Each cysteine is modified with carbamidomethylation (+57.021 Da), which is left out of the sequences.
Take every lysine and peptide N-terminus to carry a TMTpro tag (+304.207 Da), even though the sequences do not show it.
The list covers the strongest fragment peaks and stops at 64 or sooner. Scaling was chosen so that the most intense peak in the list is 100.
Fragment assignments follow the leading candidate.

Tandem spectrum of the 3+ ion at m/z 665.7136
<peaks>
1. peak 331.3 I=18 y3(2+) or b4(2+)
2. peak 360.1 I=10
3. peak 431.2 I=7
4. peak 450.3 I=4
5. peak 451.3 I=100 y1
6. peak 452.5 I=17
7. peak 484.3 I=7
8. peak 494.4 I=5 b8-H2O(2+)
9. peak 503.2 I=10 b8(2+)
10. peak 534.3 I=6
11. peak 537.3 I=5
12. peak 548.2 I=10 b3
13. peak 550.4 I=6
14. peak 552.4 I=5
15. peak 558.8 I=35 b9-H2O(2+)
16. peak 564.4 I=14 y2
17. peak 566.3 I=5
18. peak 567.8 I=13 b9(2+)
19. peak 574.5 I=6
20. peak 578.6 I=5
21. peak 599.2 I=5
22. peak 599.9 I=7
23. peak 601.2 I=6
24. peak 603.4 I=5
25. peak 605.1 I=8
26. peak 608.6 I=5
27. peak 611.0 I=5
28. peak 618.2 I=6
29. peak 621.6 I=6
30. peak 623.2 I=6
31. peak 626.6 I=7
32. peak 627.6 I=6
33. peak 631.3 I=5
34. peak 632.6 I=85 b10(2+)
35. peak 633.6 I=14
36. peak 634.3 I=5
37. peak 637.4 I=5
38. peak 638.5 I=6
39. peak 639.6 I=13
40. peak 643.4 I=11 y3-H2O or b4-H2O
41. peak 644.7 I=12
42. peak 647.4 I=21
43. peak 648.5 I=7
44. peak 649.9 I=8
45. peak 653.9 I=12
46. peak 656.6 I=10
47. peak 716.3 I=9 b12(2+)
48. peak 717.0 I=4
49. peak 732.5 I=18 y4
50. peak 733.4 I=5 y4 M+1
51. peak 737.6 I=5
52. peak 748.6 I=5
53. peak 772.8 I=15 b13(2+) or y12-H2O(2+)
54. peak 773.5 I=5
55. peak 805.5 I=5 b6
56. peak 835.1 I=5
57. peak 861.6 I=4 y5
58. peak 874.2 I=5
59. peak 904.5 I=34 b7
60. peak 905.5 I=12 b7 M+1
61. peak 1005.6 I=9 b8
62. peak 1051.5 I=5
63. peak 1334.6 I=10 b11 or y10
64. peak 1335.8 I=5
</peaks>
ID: GADLSGVTEEAPLK
Match probability: 99%
Formula: C75[13C]14H149N17[15N]4O29 | Calculated mass: 1994.1181 Da | Precursor mass error: +0.4 ppm | Matched intensity: 57% | Bond coverage: 8 of 13 | Organism: Homo sapiens | Cleavage: one end was not made by the enzyme | Order not shown by the fragments: G1-D3, L4-G6, A11-P12

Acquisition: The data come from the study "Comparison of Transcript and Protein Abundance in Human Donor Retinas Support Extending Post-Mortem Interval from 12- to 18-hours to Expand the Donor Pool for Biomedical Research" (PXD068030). Sample: Homo sapiens. Sample details: material: retina (macular punch inferior to fovea); mixed in multiplex: post-mortem interval 12 h and 18 h, 7 donors; fraction: high pH fraction 21% acetonitrile. Digested with trypsin. Measured on Orbitrap Eclipse (CID). Low-resolution MS/MS; allow 0.5 m/z on fragment masses.